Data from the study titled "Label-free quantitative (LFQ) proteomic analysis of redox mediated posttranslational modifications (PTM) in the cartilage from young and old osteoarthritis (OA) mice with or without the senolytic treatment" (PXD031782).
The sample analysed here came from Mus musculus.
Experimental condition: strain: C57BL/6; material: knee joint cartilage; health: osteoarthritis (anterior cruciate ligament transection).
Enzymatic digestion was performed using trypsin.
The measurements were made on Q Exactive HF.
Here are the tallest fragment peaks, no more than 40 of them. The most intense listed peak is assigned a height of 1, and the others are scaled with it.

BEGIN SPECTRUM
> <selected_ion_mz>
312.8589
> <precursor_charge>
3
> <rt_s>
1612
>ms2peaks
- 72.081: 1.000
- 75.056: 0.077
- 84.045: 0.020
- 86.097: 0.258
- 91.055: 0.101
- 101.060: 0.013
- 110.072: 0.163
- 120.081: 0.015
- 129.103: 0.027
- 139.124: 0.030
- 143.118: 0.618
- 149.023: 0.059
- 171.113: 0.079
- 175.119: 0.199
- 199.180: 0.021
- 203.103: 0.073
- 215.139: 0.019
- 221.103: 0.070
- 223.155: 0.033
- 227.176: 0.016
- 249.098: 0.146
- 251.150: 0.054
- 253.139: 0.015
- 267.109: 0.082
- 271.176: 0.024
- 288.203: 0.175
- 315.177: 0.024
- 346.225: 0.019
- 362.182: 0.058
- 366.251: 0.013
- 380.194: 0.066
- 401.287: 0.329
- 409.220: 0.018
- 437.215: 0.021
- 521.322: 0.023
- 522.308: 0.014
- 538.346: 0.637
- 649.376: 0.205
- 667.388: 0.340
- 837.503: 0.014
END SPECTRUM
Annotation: 175.119 y1 | 288.203 y2 | 401.287 y3 | 538.346 y4 | 667.388 y5 | 271.176 y2-NH3 | 521.322 y4-NH3 | 129.103 a2 | 143.118 internal GI-CO | 171.113 internal GI | 199.180 internal LL-CO | 223.155 internal HL-CO | 227.176 internal LL | 249.098 internal EH-H2O | 251.150 internal HL | 267.109 internal EH | 362.182 internal IEH-H2O | 380.194 internal IEH | 437.215 internal GIEH | 72.081 immonium V | 84.045 immonium E-H2O | 86.097 immonium L/I | 110.072 immonium H
ID: VGIEHLLR
ID confidence: 99%
Modifications: none
Molecular formula: C42H73N13O11
Calculated mass: 935.5553 Da
Error: -0.4 ppm
Bond coverage: 5 of 7
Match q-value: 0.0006